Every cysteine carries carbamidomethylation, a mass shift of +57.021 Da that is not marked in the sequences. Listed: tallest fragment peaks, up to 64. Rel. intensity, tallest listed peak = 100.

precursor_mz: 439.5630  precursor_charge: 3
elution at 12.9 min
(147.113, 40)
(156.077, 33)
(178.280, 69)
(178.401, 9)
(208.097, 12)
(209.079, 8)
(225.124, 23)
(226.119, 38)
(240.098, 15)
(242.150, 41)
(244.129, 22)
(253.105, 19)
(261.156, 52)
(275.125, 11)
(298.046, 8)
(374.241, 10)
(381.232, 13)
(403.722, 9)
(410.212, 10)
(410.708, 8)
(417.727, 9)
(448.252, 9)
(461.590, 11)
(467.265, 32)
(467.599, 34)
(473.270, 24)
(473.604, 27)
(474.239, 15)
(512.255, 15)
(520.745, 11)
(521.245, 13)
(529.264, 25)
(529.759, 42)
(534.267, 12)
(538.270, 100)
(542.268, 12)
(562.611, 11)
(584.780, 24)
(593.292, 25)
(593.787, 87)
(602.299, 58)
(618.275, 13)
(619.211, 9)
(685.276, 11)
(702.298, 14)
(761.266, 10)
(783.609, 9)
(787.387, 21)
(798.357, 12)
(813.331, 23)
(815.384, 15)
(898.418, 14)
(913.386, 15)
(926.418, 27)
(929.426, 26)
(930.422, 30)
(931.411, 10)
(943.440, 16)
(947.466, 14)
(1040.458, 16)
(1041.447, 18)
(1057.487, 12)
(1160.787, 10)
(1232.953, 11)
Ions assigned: 147.113 y1 +K, 261.156 y2 +N, 374.241 y3 +L, 534.267 y4 +C, 410.212 y6++ +RE, 947.466 y7 +Q, 474.239 y7++, 538.270 y8++ +Q, 602.299 y9++ +Q, 242.150 b2 +LQ, 943.440 b7, 244.129 y2-NH3, 529.264 y8-H2O++, 529.759 y8-NH3++, 593.292 y9-H2O++, 593.787 y9-NH3++, 225.124 b2-NH3, 926.418 b7-NH3, 542.268 QQRE internal
Proposed sequence: LQQQRECLNK
Match confidence: 0.99
PTMs: only the fixed ones | Calculated monoisotopic mass: 1315.6667 Da | Error: +0.4 ppm | Observed mass: 1315.667 Da | Residues the ladder does not order: R5-E6

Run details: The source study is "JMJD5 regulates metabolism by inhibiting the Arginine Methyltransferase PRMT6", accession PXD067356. Organisms in this study: Homo sapiens and Mus musculus. Conditions of this sample: genotype: JMJD5 wild type. The digesting enzyme was trypsin. The fragmentation method was HCD, and the measurements were made on Orbitrap Fusion Lumos.